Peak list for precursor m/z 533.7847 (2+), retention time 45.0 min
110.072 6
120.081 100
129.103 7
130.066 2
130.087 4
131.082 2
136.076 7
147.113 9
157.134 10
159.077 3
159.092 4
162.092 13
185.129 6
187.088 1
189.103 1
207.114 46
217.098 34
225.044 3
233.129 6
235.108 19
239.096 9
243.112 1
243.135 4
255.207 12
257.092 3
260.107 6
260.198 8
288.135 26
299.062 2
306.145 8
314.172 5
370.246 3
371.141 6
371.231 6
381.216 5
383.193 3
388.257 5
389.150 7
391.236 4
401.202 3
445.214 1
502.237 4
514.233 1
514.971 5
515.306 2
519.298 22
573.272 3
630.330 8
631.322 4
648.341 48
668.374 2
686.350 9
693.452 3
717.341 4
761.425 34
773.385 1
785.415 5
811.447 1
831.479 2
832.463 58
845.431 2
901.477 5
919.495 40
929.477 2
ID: FSAIQ[Deamidated]MQLK
Posterior probability: 99%
Mods: deamidation on Q5; Molecular formula: C48H79N11O14S; Mass error: +1.9 ppm; Explained intensity: 80%
Matched peaks: imm F at 120.081, y1-H2O at 129.103, y1-NH3 at 130.087, SA-CO internal at 131.082, y1 at 147.113, AI-CO internal at 157.134, SA internal at 159.077, AI internal at 185.129, a2 at 207.114, b2-H2O at 217.098, b2 at 235.108, IQ[Deamidated] internal at 243.135, MQ internal at 260.107, y2 at 260.198, b3-H2O at 288.135, b3 at 306.145, AIQ[Deamidated] internal at 314.172, y3-H2O at 370.246, y3-NH3 at 371.231, y6^2+ at 381.216, y3 at 388.257, Q[Deamidated]MQ internal at 389.150, SAIQ[Deamidated] internal at 401.202, AIQ[Deamidated]M internal at 445.214, IQ[Deamidated]MQ internal at 502.237, y4 at 519.298, y5 at 648.341, y6 at 761.425, y7 at 832.463, y8-H2O at 901.477, y8 at 919.495

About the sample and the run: The material is from Homo sapiens. The digest was prepared with trypsin. Spectra were acquired by HCD fragmentation.